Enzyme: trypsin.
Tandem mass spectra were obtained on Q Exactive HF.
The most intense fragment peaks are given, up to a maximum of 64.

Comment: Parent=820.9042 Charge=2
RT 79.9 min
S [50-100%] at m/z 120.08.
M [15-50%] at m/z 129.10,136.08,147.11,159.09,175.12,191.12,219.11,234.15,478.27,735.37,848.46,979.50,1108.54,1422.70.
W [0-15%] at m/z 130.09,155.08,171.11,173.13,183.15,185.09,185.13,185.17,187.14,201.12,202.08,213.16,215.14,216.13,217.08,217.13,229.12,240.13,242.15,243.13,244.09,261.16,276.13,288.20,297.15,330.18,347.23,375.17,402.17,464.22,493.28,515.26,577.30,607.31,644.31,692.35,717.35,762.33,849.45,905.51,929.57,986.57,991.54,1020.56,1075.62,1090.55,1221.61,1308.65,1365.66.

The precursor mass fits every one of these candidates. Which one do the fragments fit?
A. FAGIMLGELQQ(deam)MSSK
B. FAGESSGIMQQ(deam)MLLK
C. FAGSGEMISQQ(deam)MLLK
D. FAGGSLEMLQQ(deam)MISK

Option: D; peptide: FAGGSLEMLQQ(deam)MISK. How many b and y ions does each candidate match? 6 for A, 5 for B, 7 for C and 15 for D.

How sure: strong, 95%
Interpreted peaks: 147.11 y1 +K, 234.15 y2 +S, 347.23 y3 +I, 478.27 y4 +M, 607.31 y5 +Q(deam), 735.37 y6 +Q, 848.46 y7 +L, 979.50 y8 +M, 1108.54 y9 +E, 1221.61 y10 +L, 1308.65 y11 +S, 1365.66 y12 +G, 1422.70 y13 +G, 219.11 b2 +FA, 276.13 b3 +G, 129.10 y1-H2O, 130.09 y1-NH3, 216.13 y2-H2O, 717.35 y6-H2O, 402.17 b5-H2O, 515.26 b6-H2O, 644.31 b7-H2O, 191.12 a2, 173.13 internal SL-CO, 201.12 internal SL, 202.08 internal GGS, 215.14 internal LE-CO, 242.15 internal LQ, 243.13 internal LE, 120.08 immonium F